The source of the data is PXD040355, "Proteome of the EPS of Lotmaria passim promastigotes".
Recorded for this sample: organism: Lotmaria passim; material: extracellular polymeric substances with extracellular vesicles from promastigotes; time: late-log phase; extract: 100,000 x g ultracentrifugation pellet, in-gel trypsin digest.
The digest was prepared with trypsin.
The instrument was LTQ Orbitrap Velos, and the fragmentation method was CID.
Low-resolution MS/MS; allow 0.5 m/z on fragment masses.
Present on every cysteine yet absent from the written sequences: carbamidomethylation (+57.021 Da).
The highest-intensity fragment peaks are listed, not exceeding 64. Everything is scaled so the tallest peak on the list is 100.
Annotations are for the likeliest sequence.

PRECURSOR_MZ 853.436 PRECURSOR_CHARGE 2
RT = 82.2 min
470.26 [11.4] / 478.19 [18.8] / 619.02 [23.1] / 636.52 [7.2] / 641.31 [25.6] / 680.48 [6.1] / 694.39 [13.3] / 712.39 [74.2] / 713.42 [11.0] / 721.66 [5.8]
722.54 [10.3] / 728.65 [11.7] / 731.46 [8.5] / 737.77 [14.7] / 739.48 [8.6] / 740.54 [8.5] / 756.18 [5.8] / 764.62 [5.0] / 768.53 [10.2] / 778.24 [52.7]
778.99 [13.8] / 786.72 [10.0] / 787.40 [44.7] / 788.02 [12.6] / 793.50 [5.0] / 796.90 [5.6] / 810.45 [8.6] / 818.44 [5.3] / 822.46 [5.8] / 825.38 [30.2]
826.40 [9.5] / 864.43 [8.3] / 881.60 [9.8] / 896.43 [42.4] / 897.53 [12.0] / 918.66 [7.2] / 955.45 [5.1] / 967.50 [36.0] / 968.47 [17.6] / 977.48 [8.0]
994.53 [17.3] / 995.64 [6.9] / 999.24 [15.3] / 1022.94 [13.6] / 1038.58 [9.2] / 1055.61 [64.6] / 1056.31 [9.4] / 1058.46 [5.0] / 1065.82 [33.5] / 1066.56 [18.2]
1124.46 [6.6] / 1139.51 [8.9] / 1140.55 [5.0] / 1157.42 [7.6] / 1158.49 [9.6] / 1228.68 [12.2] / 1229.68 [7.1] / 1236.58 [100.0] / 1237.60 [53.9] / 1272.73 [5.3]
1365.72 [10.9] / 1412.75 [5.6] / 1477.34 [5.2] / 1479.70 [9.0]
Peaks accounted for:
y4+	478.19
y5+	641.31
y6+	712.39
y7+	825.38
y8+	896.43
y9+	967.50
y10+	1038.58
y11+	1139.51
y12+	1236.58
y12++	619.02
y13+	1365.72
y14+	1479.70
y15++	796.90
b4+	470.26
b7+	739.48
b8+	810.45
b9+	881.60
b10+	994.53
b12+	1228.68
y6-H2O+	694.39
y14-H2O++	731.46
y15-H2O++	788.02
b8-NH3+	793.50
b9-NH3+	864.43
b10-NH3+	977.48
y6+ isotope	713.42
y7+ isotope	826.40
y8+ isotope	897.53
y9+ isotope	968.47
b10+ isotope	995.64
y11+ isotope	1140.55
b12+ isotope	1229.68
y12+ isotope	1237.60
Suggested sequence: IINEPTAAAIAYGMDR 99%
Chemical formula: C74H120N20O24S; Intensity explained: 60%; Precursor neutral mass: 1704.857 Da